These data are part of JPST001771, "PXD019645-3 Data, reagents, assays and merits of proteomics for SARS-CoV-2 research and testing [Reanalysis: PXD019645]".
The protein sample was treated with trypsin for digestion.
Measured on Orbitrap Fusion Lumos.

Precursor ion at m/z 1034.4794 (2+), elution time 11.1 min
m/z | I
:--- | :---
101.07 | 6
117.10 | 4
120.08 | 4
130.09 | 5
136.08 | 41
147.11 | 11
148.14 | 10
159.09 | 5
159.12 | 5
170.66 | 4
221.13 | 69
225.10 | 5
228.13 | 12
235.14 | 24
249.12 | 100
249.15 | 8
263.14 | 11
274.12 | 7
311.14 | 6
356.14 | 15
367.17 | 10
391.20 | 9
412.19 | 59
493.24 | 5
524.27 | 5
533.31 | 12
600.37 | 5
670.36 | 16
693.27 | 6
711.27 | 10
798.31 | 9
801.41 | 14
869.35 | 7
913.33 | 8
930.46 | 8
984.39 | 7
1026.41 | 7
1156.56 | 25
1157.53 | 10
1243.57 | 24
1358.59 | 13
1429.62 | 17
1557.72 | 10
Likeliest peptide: TFYVQADSPEEMHSWIK
Match confidence: 99%
Chemical formula: C94H134N22O29S | Precursor mass error: +1.7 ppm | Matched intensity: 82% | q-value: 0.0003 | Neutral mass: 2066.944 Da
Peak labels:
101.07,imm. Q
120.08,imm. F
130.09,y1-NH3+
136.08,imm. Y
147.11,y1+
159.09,imm. W
221.13,a2+
225.10,internal HS
228.13,internal VQ
235.14,internal YV-CO
249.12,b2+
263.14,internal YV
274.12,internal SW
311.14,internal FY
356.14,internal PEE
391.20,internal YVQ
412.19,b3+
493.24,b4-H2O+
533.31,y4+
670.36,y5+
801.41,y6+
930.46,y7+
1156.56,y9+
1243.57,y10+
1358.59,y11+
1429.62,y12+
1557.72,y13+